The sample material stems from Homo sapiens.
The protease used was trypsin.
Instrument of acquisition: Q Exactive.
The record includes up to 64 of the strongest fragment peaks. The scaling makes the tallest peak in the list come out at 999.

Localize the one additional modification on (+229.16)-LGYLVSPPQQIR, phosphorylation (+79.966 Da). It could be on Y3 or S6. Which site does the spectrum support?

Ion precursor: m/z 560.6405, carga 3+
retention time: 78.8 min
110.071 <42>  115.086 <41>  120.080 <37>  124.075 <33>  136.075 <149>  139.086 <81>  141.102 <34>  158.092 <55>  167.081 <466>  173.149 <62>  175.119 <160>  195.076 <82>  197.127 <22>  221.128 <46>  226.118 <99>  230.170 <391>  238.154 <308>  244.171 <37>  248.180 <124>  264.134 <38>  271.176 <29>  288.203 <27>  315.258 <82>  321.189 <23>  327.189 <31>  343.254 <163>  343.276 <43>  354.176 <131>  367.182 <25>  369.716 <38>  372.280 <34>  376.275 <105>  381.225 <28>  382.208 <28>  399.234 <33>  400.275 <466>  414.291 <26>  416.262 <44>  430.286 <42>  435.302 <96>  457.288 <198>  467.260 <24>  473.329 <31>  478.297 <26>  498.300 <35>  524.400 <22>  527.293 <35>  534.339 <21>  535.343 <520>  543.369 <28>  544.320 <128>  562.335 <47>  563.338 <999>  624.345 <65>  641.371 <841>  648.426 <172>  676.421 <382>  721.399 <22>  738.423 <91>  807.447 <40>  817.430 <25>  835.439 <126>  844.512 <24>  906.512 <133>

The modification is on S6: (+229.16)-LGYLVS(+79.97)PPQQIR. Agreement with b3 at 563.338 and b4 at 676.421 is found for S6 but not for Y3.

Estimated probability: 99%
Annotation:
- immonium Y, 136.075
- y1-NH3, 158.092
- y1, 175.119
- int(PQ), 226.118
- tag ion, 230.170
- y2-NH3, 271.176
- y2, 288.203
- a1, 315.258
- y5++, 321.189
- b1, 343.254
- int(PQQ), 354.176
- y6++, 369.716
- a2, 372.280
- y3-NH3, 399.234
- b2, 400.275
- y3, 416.262
- int(PQQI), 467.260
- y4-NH3, 527.293
- a3, 535.343
- y4, 544.320
- b3, 563.338
- y5-NH3, 624.345
- y5, 641.371
- a4, 648.426
- b4, 676.421
- y6-NH3, 721.399
- y6, 738.423
- y7-H3PO4, 807.447
- b6-H3PO4, 844.512
- y8-H3PO4, 906.512